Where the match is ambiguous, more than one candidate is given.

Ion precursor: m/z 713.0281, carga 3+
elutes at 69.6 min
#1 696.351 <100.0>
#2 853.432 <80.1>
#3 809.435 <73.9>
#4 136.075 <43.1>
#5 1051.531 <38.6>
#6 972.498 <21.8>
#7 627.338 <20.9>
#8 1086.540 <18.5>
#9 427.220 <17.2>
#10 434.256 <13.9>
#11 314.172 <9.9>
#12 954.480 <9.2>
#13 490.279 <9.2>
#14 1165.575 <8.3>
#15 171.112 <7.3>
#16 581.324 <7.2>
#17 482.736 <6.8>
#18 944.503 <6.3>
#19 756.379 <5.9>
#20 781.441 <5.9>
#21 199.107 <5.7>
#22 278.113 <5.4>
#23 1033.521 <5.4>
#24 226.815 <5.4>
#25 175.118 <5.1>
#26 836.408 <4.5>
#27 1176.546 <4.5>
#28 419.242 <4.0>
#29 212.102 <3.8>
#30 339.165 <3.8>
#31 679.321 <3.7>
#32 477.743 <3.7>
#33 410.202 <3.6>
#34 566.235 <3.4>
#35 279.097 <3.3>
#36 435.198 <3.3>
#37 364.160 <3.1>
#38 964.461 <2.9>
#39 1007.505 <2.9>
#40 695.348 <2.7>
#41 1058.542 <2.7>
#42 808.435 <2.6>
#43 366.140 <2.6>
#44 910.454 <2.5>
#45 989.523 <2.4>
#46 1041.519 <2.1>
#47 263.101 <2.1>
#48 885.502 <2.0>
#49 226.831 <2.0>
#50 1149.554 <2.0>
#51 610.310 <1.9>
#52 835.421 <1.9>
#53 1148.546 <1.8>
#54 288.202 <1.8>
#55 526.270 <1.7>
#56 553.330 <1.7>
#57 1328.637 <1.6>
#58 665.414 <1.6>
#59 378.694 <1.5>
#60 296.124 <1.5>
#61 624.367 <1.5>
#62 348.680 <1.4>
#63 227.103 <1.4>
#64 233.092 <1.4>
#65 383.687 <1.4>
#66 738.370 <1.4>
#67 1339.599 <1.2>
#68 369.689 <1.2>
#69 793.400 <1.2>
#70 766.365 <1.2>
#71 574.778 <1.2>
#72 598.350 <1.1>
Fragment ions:
ion	m/z
y(1) +R	175.118
y(2) +L	288.202
y(3) +M	419.242
y(4) +A	490.279
y(5) +H	627.338
y(5) 2+	314.172
y(6) +E	756.379
y(6) 2+	378.694
y(7) +P	853.432
y(7) 2+	427.220
y(8) +T	954.480
y(8) 2+	477.743
y(9) +P	1051.531
y(9) 2+	526.270
y(10) +N	1165.575
y(11) +Y	1328.637
b(1) +[+304.2071]-E	434.256
b(2) +F	581.324
b(3) +D	696.351
b(4) +L	809.435
b(5) +Y	972.498
b(6) +N	1086.540
y(5)-NH3	610.310
y(6)-H2O	738.370
y(6)-H2O 2+	369.689
y(7)-H2O	835.421
y(7)-NH3	836.408
y(9)-H2O	1033.521
y(10)-NH3	1148.546
y(10)-NH3 2+	574.778
a(2)	553.330
a(4)	781.441
a(5)	944.503
a(6)	1058.542
int(PT-CO)	171.112
int(PT)	199.107
int(NP)	212.102
int(PE)	227.103
int(FD)	263.101
int(YN)	278.113
int(PEH)	364.160
int(NPTP)	410.202
int(PEHA)	435.198
int(PEHAM)	566.235
int(PEHAML)	679.321
Y immonium	136.075
y(10)-NH3 isotope	1149.554
Top candidate: [+304.2071]-EFDLYNPTPEHAMLR
Estimated confidence: firm
Monoisotopic mass: 2136.0635 Da
Precursor error: -0.5 ppm
Intensity explained: 90%
Protein's organism: Bdellovibrio bacteriovorus
Observed mass: 2136.062 Da
Order taken from the database: none

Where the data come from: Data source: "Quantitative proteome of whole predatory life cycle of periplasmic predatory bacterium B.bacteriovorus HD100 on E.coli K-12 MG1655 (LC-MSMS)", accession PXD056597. The origin of the sample is Bdellovibrio bacteriovorus HD100. Recorded for this sample: strain: HD100 and K-12 MG1655; material: cell pellet; genotype: wild type; medium: Ca/HEPES buffer. Digestion: trypsin. Spectra from Orbitrap Fusion Lumos.